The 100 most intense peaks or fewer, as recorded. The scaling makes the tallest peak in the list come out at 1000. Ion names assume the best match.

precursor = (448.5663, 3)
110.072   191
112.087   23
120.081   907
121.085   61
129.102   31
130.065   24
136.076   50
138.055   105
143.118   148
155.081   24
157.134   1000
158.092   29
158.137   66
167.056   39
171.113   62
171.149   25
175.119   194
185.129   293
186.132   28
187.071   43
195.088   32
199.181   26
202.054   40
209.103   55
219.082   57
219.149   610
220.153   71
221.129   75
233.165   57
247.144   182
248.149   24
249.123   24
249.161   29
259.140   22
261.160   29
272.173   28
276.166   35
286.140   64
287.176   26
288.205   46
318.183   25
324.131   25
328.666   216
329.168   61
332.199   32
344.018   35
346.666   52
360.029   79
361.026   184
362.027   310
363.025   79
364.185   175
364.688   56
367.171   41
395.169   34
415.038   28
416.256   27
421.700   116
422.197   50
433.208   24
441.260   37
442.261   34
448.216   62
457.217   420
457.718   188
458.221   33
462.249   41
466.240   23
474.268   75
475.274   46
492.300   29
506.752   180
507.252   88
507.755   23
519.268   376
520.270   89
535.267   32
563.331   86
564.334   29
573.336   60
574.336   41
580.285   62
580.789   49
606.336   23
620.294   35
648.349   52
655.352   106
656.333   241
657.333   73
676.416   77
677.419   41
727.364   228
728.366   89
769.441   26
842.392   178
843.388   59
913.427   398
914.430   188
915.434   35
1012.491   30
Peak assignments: 175.119 y1; 276.166 y2; 462.249 y3; 519.268 y4; 656.333 y5; 328.666 y5^2; 727.364 y6; 364.185 y6^2; 842.392 y7; 421.700 y7^2; 913.427 y8; 457.217 y8^2; 1012.491 y9; 506.752 y9^2; 580.285 y10^2; 185.129 b2; 332.199 b3; 158.092 y1-17; 259.140 y2-17; 157.134 a2; 143.118 VA-28 internal; 171.113 VA internal; 187.071 AD internal; 195.088 HG internal; 209.103 AH internal; 219.149 FV-28 internal; 233.165 LF-28 internal; 247.144 FV internal; 261.160 LF internal; 286.140 VAD internal; 318.183 FVA internal; 324.131 DAH internal; 395.169 ADAH internal; 433.208 FVAD internal; 110.072 imm(H); 112.087 imm(R-17); 120.081 imm(F); 121.085 imm(F) isotope; 158.137 a2 isotope; 186.132 b2 isotope; 220.153 FV-28 internal isotope; 248.149 FV internal isotope; 329.168 y5^2 isotope; 364.688 y6^2 isotope; 457.718 y8^2 isotope; 458.221 y8^2 2nd isotope; 507.252 y9^2 isotope; 507.755 y9^2 2nd isotope; 520.270 y4 isotope; 580.789 y10^2 isotope; 657.333 y5 isotope; 728.366 y6 isotope; 843.388 y7 isotope; 914.430 y8 isotope; 915.434 y8 2nd isotope
Shortlist:
* ALFVADAHGWTR (prob. 0.99)
Modified residues: none | Theoretical neutral mass: 1342.6782 Da | Intensity explained: 77% | Cleavages seen: 10 of 11 | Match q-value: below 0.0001 | Species: Frankia alni | Residues whose order the peaks leave open: A1-L2

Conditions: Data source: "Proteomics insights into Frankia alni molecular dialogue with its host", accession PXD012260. Derived from Frankia alni ACN14a. Proteolysis was carried out with trypsin. Instrument | Q Exactive.